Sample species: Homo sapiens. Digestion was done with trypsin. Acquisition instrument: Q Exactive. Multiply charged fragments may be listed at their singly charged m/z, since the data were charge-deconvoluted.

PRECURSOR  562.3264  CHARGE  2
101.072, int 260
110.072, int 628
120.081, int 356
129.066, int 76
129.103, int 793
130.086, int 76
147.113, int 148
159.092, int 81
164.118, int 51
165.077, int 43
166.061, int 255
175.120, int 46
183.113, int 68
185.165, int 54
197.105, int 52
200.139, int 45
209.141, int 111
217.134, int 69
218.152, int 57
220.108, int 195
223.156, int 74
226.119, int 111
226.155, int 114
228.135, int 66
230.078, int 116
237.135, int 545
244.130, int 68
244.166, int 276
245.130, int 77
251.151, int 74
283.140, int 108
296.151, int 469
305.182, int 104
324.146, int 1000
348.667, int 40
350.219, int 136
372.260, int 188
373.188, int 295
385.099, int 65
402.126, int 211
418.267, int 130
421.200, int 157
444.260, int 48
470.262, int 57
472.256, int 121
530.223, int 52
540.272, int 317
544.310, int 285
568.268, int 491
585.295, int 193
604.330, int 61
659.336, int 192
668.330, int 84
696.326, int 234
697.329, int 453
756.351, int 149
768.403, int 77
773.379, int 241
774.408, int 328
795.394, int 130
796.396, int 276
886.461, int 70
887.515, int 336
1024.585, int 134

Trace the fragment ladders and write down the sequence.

Precursor m/z 562.3264 at 2+ works out to 1122.638 Da neutral mass.

y series, read from the C-terminus, beginning at water plus a proton (19.018):
y1 147.113: +128.095 = K
y2 218.152: +71.039 = A
y3 305.182: +87.030 = S
y4 418.267: +113.085 = L/I
y ion 604.330: +186.063 = a gap, perhaps W, or A + D, or E + G
y ion 887.515: +283.185 = unidentified residues
y ion 1024.585: +137.070 = H
From the final y ion to the full peptide (MH+): 99.06 = V

With a proton (1.007) as the starting point, the b ladder from the N-terminus reads:
b2 237.135: +236.128 = a gap, perhaps H + V
b3 350.219: +113.084 = L/I

b 350.219 plus y 604.330 differs from the neutral mass plus two protons by 170.10 = a gap, perhaps A + V, or G + L/I

Combined: VHL<170.10><186.063>LSAK. These steps give only the mass of each gap. L = Leu or Ile.

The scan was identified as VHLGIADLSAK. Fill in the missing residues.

Gap 170.10 -> GI (170.106)
Gap 186.063 -> AD (186.064)
Whole peptide: calculated 1122.640 Da, measured 1122.638.

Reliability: almost certain, 99%
Fragment ions:
- 110.072: imm. H
- 129.103: y1-H2O+
- 130.086: y1-NH3+
- 147.113: y1+
- 200.139: y2-H2O+
- 209.141: a2+
- 218.152: y2+
- 237.135: b2+
- 305.182: y3+
- 350.219: b3+
- 418.267: y4+
- 444.260: y9++
- 604.330: y6+
- 887.515: y9+
- 1024.585: y10+